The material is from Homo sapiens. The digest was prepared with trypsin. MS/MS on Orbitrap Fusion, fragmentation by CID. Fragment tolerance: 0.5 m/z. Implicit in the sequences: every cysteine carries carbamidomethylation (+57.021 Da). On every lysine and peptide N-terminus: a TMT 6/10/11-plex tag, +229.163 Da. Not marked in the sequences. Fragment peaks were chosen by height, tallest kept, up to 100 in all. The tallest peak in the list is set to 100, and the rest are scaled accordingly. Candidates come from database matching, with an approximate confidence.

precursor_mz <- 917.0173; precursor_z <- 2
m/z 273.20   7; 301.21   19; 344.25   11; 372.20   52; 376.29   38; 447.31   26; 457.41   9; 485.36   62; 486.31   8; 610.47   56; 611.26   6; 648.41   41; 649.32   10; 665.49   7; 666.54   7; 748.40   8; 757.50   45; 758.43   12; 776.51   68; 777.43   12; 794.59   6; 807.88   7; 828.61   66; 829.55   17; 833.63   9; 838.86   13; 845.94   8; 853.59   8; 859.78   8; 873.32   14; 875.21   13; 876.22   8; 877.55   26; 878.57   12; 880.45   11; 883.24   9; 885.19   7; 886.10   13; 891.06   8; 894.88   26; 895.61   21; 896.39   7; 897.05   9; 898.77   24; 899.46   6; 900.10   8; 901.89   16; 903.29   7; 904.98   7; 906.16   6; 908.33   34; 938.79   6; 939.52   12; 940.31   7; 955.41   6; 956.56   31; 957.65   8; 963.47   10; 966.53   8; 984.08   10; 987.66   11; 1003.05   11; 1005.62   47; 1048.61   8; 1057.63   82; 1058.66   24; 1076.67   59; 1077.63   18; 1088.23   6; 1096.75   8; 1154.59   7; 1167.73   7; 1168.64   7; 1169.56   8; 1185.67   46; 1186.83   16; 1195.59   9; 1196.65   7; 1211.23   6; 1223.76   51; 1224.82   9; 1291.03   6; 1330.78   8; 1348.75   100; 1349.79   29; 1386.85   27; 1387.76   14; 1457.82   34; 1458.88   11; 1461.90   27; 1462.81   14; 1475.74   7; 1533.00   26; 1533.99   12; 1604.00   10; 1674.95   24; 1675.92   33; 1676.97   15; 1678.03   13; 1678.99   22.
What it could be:
1. AAIYQTQAFYAK (confidence 0.99)
Elemental formula: C81[13C]8H135N17[15N]2O22; Calculated mass: 1832.0238 Da; Precursor mass error: -2.1 ppm; Explained intensity: 70%; Cleavages seen: 11 of 11; Organism: Homo sapiens; Neutral mass: 1832.020 Da; Residues whose order the peaks leave open: none
Annotated peaks: 1348.75 y9 | 1057.63 y7 | 776.51 b5 | 828.61 y5 | 485.36 b3 | 1076.67 b8 | 610.47 y3 | 372.20 b2 | 1223.76 b9 | 1005.62 b7 | 1185.67 y8 | 757.50 y4 | 648.41 b4 | 376.29 y1 | 908.33 precursor-H2O^2 | 1457.82 b11 | 956.56 y6 | 1349.79 y9 iso1 | 1461.90 y10 | 1386.85 b10 | 877.55 b6 | 1533.00 y11 | 447.31 y2 | 301.21 b1 | 1077.63 b8 iso1 | 829.55 y5 iso1 | 1186.83 y8 iso1 | 1462.81 y10 iso1 | 1387.76 b10 iso1 | 1533.99 y11 iso1 | 939.52 y6-NH3 | 777.43 b5 iso1 | 878.57 b6 iso1 | 1458.88 b11 iso1 | 987.66 b7-H2O | 344.25 a2 | 649.32 b4 iso1 | 1224.82 b9 iso1 | 457.41 a3 | 1330.78 y9-H2O | 957.65 y6 iso1 | 748.40 a5 | 486.31 b3 iso1 | 1048.61 a8 | 273.20 a1 | 1168.64 y8-NH3 | 1167.73 y8-H2O